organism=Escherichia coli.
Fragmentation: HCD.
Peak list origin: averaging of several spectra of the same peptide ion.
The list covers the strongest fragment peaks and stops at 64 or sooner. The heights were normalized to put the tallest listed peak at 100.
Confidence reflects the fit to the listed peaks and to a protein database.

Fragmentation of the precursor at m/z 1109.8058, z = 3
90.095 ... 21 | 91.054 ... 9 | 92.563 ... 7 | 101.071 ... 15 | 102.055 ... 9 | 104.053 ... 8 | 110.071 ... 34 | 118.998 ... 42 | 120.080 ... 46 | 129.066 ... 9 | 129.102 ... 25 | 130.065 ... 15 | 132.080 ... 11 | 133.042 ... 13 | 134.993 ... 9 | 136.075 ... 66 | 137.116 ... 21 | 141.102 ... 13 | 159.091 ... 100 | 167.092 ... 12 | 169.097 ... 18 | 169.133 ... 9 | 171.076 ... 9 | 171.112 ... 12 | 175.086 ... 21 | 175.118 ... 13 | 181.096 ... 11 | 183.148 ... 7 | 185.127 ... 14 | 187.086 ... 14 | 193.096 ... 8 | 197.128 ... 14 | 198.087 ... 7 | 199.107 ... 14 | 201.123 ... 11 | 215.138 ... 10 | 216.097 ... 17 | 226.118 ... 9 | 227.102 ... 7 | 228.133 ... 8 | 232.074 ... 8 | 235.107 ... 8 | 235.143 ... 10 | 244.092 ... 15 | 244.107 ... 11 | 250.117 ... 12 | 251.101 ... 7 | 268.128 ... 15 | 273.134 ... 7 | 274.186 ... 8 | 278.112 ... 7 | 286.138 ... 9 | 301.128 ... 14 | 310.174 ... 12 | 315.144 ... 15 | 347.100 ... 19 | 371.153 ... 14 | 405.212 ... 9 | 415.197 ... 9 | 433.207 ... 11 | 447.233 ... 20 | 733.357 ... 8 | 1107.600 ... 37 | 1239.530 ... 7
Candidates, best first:
* AGWC(cam)ADYN(deam)EPTSFLNTM(ox)LSNSSMNTAHYK - 35%
* AGWC(cam)ADYNEPTSFLN(deam)TM(ox)LSNSSMNTAHYK - 20%
Too few site-determining ions to place the modification firmly.
Peak annotations (best match):
  101.071 a2
  102.055 immonium E
  104.053 immonium M
  110.071 immonium H
  120.080 immonium F
  129.066 b2
  129.102 y1-H2O
  133.042 immonium C(cam)
  136.075 immonium Y
  159.091 immonium W
  268.128 internal PTS-H2O
  286.138 internal PTS
  310.174 y2
  315.144 b3
  347.100 internal C(cam)AD
  433.207 internal PTSF
  447.233 y3
  733.357 y6
  1239.530 y11